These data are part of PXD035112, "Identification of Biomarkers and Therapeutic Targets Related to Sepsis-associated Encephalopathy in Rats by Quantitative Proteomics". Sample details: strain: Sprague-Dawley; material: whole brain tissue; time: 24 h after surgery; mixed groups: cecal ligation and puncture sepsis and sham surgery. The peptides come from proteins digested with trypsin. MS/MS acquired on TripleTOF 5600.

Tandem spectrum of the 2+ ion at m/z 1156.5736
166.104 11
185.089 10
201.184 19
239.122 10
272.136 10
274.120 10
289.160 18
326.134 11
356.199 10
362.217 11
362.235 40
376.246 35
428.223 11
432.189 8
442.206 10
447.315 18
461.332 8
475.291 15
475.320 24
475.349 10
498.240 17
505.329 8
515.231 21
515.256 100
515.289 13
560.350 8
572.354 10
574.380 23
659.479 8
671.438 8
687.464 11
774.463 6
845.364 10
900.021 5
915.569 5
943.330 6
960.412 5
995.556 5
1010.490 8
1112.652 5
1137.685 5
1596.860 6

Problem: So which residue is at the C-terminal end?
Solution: Arginine (R)

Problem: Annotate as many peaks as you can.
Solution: y2 at 289.16 | y4 at 515.26 | y7 at 845.36 | y8 at 960.41 | b1 at 362.24 | b2 at 475.32 | b3 at 574.38 | b4 at 687.46 | y2-NH3 at 272.14 | y4-NH3 at 498.24 | a2 at 447.32

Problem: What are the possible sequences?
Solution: (itraq8)-GLVIFC(cam)WGDDTNDPENR
Match confidence: high

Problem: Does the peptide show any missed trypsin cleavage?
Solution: No site was missed.

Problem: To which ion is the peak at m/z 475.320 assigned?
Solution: m/z 475.320, ion b2, the first 2 residues (GL), charge 1+.